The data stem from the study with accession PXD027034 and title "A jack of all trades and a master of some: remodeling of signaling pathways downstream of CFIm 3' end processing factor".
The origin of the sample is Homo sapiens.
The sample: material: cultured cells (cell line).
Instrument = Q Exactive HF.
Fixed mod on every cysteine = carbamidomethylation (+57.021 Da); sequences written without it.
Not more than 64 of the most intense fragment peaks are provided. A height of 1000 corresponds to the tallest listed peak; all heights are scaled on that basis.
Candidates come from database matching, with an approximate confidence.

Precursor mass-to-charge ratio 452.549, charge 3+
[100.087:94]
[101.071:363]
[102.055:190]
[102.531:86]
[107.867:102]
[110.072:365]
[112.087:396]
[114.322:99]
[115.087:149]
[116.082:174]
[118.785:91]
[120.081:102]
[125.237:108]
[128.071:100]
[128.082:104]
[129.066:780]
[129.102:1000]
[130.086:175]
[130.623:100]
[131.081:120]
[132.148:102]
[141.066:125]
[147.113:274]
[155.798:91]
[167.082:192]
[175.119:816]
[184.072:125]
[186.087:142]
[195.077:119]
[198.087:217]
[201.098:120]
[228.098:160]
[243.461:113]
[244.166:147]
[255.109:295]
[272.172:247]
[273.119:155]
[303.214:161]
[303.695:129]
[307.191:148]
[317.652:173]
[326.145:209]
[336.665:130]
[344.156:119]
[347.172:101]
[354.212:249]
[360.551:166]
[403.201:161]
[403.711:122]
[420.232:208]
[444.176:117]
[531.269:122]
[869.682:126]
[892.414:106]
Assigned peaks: none
Candidate sequences: none found